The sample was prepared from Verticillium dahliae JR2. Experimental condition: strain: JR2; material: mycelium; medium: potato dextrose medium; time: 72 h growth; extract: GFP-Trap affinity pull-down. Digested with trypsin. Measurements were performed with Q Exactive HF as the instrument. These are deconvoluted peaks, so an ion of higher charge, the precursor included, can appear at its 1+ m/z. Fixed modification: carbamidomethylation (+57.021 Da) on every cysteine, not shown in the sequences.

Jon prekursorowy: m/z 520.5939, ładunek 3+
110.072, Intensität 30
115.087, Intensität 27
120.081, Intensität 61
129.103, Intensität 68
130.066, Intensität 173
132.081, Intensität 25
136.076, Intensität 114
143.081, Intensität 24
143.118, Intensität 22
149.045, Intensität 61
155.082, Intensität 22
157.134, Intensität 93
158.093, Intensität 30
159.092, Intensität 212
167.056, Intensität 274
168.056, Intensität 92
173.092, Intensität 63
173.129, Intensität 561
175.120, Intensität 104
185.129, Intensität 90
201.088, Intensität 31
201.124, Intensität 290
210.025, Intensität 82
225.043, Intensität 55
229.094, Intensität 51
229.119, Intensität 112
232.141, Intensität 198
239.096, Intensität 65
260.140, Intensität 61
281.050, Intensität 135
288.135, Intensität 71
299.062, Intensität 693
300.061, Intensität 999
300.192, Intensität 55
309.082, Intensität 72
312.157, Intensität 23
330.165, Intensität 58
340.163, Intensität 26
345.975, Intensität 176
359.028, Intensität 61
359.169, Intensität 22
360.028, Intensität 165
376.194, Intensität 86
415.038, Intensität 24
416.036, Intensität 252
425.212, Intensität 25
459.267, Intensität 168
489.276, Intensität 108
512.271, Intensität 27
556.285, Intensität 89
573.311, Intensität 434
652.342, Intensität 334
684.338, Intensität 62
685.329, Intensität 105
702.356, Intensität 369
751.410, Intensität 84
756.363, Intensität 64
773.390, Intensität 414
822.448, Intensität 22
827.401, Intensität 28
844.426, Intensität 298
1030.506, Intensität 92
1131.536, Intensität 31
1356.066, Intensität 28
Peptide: SLVETWAAENNIGR (good, 90%)
Calculated mass: 1558.7740 Da; Error: -9.0 ppm; Explained intensity: 47%; Cleavages seen: 10 of 13; Precursor neutral mass: 1558.760 Da
Interpreted peaks: 175.120 -> y1; 232.141 -> y2; 459.267 -> y4; 573.311 -> y5; 702.356 -> y6; 773.390 -> y7; 844.426 -> y8; 1030.506 -> y9; 201.124 -> b2; 300.192 -> b3; 158.093 -> y1-NH3; 556.285 -> y5-NH3; 684.338 -> y6-H2O; 685.329 -> y6-NH3; 756.363 -> y7-NH3; 827.401 -> y8-NH3; 512.271 -> b5-H2O; 173.129 -> a2; 115.087 -> int(AA-CO); 143.081 -> int(AA); 173.092 -> int(AE-CO); 201.088 -> int(AE); 229.094 -> int(NN); 229.119 -> int(VE); 260.140 -> int(TW-CO); 288.135 -> int(TW); 312.157 -> int(VET-H2O); 330.165 -> int(VET); 359.169 -> int(TWA); 159.092 -> imm. W